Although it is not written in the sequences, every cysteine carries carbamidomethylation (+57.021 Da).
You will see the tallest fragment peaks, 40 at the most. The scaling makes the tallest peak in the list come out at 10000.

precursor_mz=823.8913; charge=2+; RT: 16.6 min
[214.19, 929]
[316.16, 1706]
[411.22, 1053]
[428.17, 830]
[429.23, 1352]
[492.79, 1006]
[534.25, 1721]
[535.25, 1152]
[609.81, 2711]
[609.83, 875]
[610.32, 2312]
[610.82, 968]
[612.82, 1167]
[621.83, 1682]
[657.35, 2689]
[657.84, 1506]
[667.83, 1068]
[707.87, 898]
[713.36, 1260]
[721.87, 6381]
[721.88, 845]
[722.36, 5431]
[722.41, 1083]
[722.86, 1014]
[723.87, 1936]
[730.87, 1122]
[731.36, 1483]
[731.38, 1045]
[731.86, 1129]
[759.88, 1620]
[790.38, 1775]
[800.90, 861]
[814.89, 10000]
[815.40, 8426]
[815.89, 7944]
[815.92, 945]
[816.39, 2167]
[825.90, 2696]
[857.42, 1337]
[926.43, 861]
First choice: EALDANSRKQEAEW, 99%
Mods: none
Explained intensity: 34%
Backbone bonds with an ion: 5 of 13
Precursor neutral mass: 1645.768 Da
Residues the ladder does not order: E1-A2, L3-D4, A5-R8, K9-Q10, E11-E13
Peak identities:
- y4, 534.25
- y6, 790.38
- y10^2, 609.81
- y12^2, 723.87
- b4, 429.23
- b8, 857.42
- b13^2, 721.87
- y2-H2O, 316.16
- b4-H2O, 411.22
- p-H2O^2, 814.89

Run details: The sample material stems from Homo sapiens. Sample conditions: material: neural retina; clinical group: healthy (no visual impairment). Proteins were subjected to digestion with chymotrypsin. Data were collected on timsTOF Pro 2. MS2 resolution: low (0.5 m/z tolerance).